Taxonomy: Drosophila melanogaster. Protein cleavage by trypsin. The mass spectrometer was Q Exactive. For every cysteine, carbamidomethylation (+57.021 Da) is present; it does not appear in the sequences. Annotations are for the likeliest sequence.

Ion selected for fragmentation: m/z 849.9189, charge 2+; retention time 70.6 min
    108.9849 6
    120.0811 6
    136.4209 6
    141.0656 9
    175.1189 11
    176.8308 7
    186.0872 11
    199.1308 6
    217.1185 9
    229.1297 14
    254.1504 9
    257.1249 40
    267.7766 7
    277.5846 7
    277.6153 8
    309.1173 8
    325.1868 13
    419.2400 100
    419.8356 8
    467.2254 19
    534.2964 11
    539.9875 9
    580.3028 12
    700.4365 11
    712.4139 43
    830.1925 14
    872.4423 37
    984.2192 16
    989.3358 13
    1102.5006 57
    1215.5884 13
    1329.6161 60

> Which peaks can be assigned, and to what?
120.0811 -> immonium F, 175.1189 -> y1, 186.0872 -> b3, 229.1297 -> a4, 257.1249 -> b4, 419.2400 -> y3, 467.2254 -> b6-NH3, 580.3028 -> b7-NH3, 712.4139 -> y6, 872.4423 -> y7, 1102.5006 -> y9, 1215.5884 -> y10, 1329.6161 -> y11

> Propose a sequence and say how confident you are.
GGAALNLN[Deamidated]DCPPVPFR [very likely, 95%]

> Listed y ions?
y1, y3, y6, y7, y9, y10 and y11.

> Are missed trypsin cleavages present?
No missed cleavages.

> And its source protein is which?
Male fertility factor kl3 (kl-3, A8Y5B7), residues 3884 to 3899.